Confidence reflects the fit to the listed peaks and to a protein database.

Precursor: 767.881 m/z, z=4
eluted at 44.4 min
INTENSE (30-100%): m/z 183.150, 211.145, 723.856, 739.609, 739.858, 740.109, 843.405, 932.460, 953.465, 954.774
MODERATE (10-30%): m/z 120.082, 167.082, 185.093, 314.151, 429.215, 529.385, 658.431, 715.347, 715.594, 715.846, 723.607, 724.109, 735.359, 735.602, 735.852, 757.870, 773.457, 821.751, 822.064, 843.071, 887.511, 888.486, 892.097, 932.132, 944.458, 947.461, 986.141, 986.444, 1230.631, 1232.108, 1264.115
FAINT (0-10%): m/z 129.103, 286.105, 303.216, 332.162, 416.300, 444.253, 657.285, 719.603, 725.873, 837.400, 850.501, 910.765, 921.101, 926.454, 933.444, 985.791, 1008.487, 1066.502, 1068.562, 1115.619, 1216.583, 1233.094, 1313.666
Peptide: LPPSFPGNKDELMQHM(+15.99)DEVNDELIRK (high)
Mods: oxidation on M16 | Formula: C132H210N36O44S2 | Monoisotopic mass: 3067.4743 Da | Cleavages seen: 15 of 25 | Residues whose order the peaks leave open: P6-D10, E11-Q14, H15-M16, E18-V19, R25-K26
Explained peaks: [(120.08, "F immonium"), (129.10, "y1-H2O"), (183.15, "a2"), (211.15, "b2"), (303.22, "y2"), (314.15, "int. PSF-H2O"), (332.16, "int. PSF"), (416.30, "y3"), (429.22, "int. PPSF"), (444.25, "y7^2"), (529.39, "y4"), (658.43, "y5"), (715.35, "y24^4"), (715.59, "y24^4 13C"), (715.85, "y24^4 13C2"), (725.87, "y12-CH4SO^2"), (739.61, "y25^4"), (739.86, "y25^4 13C"), (740.11, "y25^4 13C2"), (757.87, "y12^2"), (773.46, "y6"), (843.07, "y21^3"), (843.41, "y21^3 13C"), (887.51, "y7"), (892.10, "y22^3"), (921.10, "y23^3"), (953.47, "y24^3"), (1008.49, "y16^2"), (1115.62, "y9"), (1230.63, "y10"), (1232.11, "y21-CH4SO^2"), (1264.12, "y21^2")]

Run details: Sample origin: Homo sapiens. Cleaved with trypsin. The experiment used HCD for fragmentation.